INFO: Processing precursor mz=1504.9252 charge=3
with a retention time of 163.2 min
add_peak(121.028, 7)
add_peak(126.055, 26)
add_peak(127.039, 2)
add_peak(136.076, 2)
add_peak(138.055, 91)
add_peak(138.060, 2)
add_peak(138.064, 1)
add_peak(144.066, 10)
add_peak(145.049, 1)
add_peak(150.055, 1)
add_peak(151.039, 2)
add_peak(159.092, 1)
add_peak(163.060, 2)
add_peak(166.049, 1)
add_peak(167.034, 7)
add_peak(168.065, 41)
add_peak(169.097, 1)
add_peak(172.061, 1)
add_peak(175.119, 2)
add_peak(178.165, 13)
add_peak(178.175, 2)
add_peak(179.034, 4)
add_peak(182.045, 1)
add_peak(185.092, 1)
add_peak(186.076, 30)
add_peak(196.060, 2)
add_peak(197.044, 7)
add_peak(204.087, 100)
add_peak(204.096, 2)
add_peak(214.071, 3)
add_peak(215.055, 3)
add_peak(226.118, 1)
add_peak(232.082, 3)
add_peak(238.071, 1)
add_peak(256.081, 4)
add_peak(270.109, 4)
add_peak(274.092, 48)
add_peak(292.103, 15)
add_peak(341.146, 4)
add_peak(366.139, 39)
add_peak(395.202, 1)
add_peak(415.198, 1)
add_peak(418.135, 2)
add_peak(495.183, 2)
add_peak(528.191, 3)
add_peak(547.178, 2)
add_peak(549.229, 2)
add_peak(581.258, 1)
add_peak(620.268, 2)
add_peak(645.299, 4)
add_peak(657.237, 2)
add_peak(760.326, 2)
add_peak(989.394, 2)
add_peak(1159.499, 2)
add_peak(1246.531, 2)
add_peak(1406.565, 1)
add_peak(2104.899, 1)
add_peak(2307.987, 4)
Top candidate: LDWLGN(+2407.85)C(+57.02)SGLNDDSYGYR (prob. 90%)
Calculated mass: 4511.7474 Da; Precursor error: +1.4 ppm; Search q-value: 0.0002; Protein's organism: Mus musculus; Neutral mass: 4511.754 Da; Residues whose order the peaks leave open: L1-W3, L4-N6, G9-L10, N11-D12, S14-Y15, G16-Y17
Assignments:
add_peak(121.028, 7) "none"
add_peak(126.055, 26) "none"
add_peak(127.039, 2) "none"
add_peak(136.076, 2) "immonium Y"
add_peak(138.055, 91) "HexNAc fragment oxonium"
add_peak(138.060, 2) "none"
add_peak(138.064, 1) "none"
add_peak(144.066, 10) "HexNAc fragment oxonium"
add_peak(145.049, 1) "none"
add_peak(150.055, 1) "none"
add_peak(151.039, 2) "none"
add_peak(159.092, 1) "immonium W"
add_peak(163.060, 2) "none"
add_peak(166.049, 1) "none"
add_peak(167.034, 7) "none"
add_peak(168.065, 41) "HexNAc-2H2O oxonium"
add_peak(169.097, 1) "none"
add_peak(172.061, 1) "none"
add_peak(175.119, 2) "y1"
add_peak(178.165, 13) "none"
add_peak(178.175, 2) "none"
add_peak(179.034, 4) "none"
add_peak(182.045, 1) "none"
add_peak(185.092, 1) "none"
add_peak(186.076, 30) "HexNAc-H2O oxonium"
add_peak(196.060, 2) "none"
add_peak(197.044, 7) "none"
add_peak(204.087, 100) "HexNAc oxonium"
add_peak(204.096, 2) "none"
add_peak(214.071, 3) "none"
add_peak(215.055, 3) "none"
add_peak(226.118, 1) "none"
add_peak(232.082, 3) "none"
add_peak(238.071, 1) "none"
add_peak(256.081, 4) "none"
add_peak(270.109, 4) "none"
add_peak(274.092, 48) "NeuAc-H2O oxonium"
add_peak(292.103, 15) "NeuAc oxonium"
add_peak(341.146, 4) "none"
add_peak(366.139, 39) "HexHexNAc oxonium"
add_peak(395.202, 1) "y3"
add_peak(415.198, 1) "b3"
add_peak(418.135, 2) "none"
add_peak(495.183, 2) "none"
add_peak(528.191, 3) "Hex2HexNAc oxonium"
add_peak(547.178, 2) "none"
add_peak(549.229, 2) "none"
add_peak(581.258, 1) "none"
add_peak(620.268, 2) "none"
add_peak(645.299, 4) "y5"
add_peak(657.237, 2) "HexHexNAcNeuAc oxonium"
add_peak(760.326, 2) "y6"
add_peak(989.394, 2) "y8"
add_peak(1159.499, 2) "y10"
add_peak(1246.531, 2) "y11"
add_peak(1406.565, 1) "y12"
add_peak(2104.899, 1) "Y0"
add_peak(2307.987, 4) "Y1"

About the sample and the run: Sample details: organism: Mus musculus; material: brain; treatment: untreated; extract: C18 desalting, MAX then HILIC glycopeptide enrichment. Digestion of the proteins employed trypsin. Measured on Orbitrap Fusion Lumos (HCD).